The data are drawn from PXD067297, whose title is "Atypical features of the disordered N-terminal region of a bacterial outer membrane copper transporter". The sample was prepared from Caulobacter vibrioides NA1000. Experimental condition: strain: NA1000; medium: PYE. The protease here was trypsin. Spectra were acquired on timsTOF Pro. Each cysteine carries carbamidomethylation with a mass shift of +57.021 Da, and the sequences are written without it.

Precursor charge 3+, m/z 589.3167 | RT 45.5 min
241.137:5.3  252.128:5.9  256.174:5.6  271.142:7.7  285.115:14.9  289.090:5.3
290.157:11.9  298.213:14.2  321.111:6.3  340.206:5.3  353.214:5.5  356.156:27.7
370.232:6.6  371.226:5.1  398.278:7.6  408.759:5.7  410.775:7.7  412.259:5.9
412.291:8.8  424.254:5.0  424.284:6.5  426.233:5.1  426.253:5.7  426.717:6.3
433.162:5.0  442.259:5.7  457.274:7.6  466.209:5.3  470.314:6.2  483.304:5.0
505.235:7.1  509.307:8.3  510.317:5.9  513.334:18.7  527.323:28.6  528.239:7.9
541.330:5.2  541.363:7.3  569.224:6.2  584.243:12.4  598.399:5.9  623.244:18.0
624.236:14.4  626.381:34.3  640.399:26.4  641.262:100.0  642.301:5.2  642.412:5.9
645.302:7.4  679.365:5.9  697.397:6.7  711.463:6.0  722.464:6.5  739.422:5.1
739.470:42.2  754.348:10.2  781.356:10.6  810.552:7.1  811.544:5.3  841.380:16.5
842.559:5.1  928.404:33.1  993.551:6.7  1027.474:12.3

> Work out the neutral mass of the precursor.
From (m/z − 1.00728) × 3 we get 1764.928 Da.

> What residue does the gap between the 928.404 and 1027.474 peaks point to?
Gap 99.070: valine (V), residue mass 99.068.

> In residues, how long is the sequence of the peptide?
Peptide length = 18 residues.

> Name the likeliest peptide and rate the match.
  VVVTGLGIVSSIGNNAHE (prob. 99%)

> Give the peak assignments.
641.262 -> y6, 739.470 -> b8, 626.381 -> b7, 928.404 -> y9, 356.156 -> y3, 623.244 -> y6-H2O, 841.380 -> y8, 285.115 -> y2, 624.236 -> y6-NH3, 298.213 -> b3, 584.243 -> y5, 1027.474 -> y10, 754.348 -> y7, 505.235 -> y10-H2O++, 371.226 -> int VTGL

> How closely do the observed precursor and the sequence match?
The expected m/z is 589.3196, making the error -4.9 ppm.

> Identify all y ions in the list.
y2, y3, y5, y6, y7, y8, y9 and y10.

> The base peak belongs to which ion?
m/z 641.262 is due to y6, that is, the last 6 residues (GNNAHE), charge 1+.